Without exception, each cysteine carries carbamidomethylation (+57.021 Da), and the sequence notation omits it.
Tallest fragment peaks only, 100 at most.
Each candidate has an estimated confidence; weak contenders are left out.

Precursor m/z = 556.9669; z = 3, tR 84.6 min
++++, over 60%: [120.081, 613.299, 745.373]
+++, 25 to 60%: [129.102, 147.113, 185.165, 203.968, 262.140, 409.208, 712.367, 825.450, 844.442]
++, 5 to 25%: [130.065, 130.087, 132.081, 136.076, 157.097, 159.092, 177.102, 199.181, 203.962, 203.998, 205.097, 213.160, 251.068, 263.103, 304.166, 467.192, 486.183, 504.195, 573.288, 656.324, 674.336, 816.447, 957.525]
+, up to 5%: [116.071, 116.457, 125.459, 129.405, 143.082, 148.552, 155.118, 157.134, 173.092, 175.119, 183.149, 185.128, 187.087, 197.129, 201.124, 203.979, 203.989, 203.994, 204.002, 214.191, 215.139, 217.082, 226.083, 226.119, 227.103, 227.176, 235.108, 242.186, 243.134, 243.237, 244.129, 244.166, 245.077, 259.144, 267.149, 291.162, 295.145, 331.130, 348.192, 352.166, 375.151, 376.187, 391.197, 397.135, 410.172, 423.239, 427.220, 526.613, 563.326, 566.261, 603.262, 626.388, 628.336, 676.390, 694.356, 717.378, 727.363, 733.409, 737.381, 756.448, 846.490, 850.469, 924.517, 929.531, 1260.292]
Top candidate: KLESDTAVIVGFFDK, probability 99%
Modified residues: none
Chemical formula: C77H121N17O24
Share of listed intensity explained: 74%
Backbone bonds with an ion: 10 of 14
Measured neutral mass: 1667.879 Da
Labelled peaks:
120.081	imm(F)
129.102	y1-H2O
130.087	y1-NH3
147.113	y1
157.097	VG internal
173.092	TA internal
177.102	GF-CO internal
185.165	VI-CO internal
205.097	GF internal
213.160	VI internal
214.191	a2
215.139	LE-CO internal
217.082	ES internal
235.108	FD-CO internal
242.186	b2
243.134	LE internal
244.129	y2-H2O
262.140	y2
263.103	FD internal
267.149	FF-CO internal
295.145	FF internal
304.166	VGF internal
352.166	GFF internal
375.151	SDTA internal
391.197	y3-H2O
409.208	y3
410.172	FFD internal
467.192	GFFD internal
573.288	b5
613.299	y5
656.324	b6-H2O
674.336	b6
694.356	y6-H2O
712.367	y6
717.378	a7
727.363	b7-H2O
745.373	b7
816.447	a8
825.450	y7
844.442	b8
924.517	y8
929.531	a9
957.525	b9

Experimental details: Proteolysis was carried out with trypsin. The peptides were measured on Q Exactive.